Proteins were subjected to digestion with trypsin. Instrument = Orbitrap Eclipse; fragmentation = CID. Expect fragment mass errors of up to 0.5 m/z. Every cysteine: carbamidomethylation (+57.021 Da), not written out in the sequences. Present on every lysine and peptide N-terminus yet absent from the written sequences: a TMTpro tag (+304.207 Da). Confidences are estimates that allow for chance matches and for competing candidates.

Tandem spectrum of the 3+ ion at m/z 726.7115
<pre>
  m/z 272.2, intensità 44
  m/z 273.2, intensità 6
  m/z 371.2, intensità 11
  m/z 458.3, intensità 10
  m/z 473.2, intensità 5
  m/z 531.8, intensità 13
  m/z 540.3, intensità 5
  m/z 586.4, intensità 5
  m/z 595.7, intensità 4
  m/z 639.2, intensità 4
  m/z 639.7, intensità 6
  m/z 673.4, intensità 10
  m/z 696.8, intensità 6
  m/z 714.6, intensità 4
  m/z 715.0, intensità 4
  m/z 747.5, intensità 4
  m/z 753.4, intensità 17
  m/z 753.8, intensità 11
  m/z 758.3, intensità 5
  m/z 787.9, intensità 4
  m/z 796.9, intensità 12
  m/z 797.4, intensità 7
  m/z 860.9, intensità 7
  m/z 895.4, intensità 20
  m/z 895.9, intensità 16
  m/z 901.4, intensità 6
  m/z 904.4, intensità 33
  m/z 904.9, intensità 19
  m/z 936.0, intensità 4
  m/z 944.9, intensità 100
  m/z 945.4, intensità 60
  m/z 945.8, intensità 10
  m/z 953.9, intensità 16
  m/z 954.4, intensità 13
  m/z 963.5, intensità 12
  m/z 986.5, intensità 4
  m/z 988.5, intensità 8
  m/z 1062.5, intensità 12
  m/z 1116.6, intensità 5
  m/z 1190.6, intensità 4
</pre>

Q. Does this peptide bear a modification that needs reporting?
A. No, nothing to report.

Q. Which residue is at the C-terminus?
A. Arginine, written R.

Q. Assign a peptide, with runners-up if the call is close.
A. LDDVTDVQSDLSQSVPR (99%)

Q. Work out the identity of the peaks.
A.
272.2 y2
371.2 y3
458.3 y4
586.4 y5
673.4 y6
901.4 y8
988.5 y9
1116.6 y10
747.5 b4
963.5 b6
1062.5 b7
531.8 b7++
1190.6 b8
639.2 b9++
696.8 b10++
753.4 b11++
796.9 b12++
860.9 b13++
904.4 b14++
953.9 b15++
787.9 b12-H2O++
895.4 b14-H2O++
944.9 b15-H2O++

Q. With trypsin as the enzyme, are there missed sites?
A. No missed cleavages.